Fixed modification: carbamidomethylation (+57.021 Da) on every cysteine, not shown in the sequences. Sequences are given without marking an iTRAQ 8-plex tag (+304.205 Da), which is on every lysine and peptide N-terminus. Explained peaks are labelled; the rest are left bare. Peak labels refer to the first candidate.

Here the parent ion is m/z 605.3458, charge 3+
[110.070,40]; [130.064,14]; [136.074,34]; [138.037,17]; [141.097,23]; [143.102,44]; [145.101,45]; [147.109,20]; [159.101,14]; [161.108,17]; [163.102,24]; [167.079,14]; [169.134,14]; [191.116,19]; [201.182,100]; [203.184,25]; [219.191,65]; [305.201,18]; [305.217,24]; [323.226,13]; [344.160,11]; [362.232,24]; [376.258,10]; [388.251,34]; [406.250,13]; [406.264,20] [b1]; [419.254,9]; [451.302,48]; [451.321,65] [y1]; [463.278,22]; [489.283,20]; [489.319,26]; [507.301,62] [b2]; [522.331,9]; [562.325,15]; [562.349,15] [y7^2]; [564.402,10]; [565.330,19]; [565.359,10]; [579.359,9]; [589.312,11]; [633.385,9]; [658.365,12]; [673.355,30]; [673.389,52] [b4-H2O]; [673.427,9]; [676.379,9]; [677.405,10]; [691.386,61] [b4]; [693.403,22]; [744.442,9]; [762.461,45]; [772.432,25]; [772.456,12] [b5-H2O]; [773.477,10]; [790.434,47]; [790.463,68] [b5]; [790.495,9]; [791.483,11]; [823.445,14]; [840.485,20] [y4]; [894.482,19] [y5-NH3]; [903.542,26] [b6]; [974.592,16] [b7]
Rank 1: TTPSVIAFNQK [very high]
Modified residues: only the fixed ones
Theoretical neutral mass: 1813.0559 Da
Bond coverage: 7 of 10
Observed mass: 1813.016 Da
Order not shown by the fragments: P3-S4, F8-Q10

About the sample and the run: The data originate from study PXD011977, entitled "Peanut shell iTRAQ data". organism=Arachis hypogaea. Experimental condition: run type: fraction series; material: shell; extract: high-pH reversed-phase peptide fraction; itraq channels: mixed treatment conditions. The peptides come from proteins digested with trypsin. Recorded on TripleTOF 5600.